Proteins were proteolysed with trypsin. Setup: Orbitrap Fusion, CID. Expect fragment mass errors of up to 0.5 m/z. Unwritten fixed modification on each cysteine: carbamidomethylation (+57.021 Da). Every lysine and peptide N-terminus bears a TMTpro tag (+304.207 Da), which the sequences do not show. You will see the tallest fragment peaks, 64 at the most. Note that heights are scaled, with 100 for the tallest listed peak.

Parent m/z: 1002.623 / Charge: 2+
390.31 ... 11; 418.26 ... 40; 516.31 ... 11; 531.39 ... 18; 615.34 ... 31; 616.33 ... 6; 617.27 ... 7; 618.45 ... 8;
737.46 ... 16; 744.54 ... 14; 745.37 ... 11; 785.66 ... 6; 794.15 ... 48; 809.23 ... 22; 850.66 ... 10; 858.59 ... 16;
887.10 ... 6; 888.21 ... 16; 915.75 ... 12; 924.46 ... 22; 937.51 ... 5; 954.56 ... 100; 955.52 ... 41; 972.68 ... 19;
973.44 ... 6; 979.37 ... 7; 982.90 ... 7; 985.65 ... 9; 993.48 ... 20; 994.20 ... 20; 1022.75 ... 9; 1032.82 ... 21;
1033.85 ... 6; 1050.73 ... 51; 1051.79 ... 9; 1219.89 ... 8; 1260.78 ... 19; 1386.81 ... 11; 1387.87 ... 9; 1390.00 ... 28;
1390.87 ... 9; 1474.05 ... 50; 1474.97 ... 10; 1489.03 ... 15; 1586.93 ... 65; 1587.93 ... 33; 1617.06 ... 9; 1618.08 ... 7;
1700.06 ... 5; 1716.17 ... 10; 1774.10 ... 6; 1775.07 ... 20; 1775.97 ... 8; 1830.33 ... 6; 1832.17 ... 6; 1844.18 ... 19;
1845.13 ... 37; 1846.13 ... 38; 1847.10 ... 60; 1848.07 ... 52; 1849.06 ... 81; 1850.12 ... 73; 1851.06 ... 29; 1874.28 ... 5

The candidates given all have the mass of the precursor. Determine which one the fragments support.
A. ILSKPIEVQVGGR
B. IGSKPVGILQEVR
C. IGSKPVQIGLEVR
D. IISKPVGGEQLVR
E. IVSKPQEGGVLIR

It's A: ILSKPIEVQVGGR. b and y ions with a match: 24 for A, 9 for B, 9 for C, 15 for D and 8 for E.

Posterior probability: 0.99
Peak assignments: 390.31: a1 | 418.26: b1 | 516.31: y5 | 531.39: b2 | 615.34: y6 | 616.33: y6 iso1 | 618.45: b3 | 737.46: y11²⁺ | 744.54: y7 | 794.15: y12²⁺ | 809.23: b9²⁺ | 858.59: b10²⁺ | 887.10: b11²⁺ | 915.75: b12²⁺ | 937.51: y9-NH3 | 954.56: y9 | 955.52: y9 iso1 | 993.48: p-H2O²⁺ | 1022.75: a4 | 1032.82: b4-H2O | 1050.73: b4 | 1051.79: b4 iso1 | 1260.78: b6 | 1386.81: y10 | 1387.87: y10 iso1 | 1390.00: b7 | 1390.87: b7 iso1 | 1474.05: y11 | 1474.97: y11 iso1 | 1489.03: b8 | 1586.93: y12 | 1587.93: y12 iso1 | 1617.06: b9 | 1618.08: b9 iso1 | 1716.17: b10 | 1830.33: b12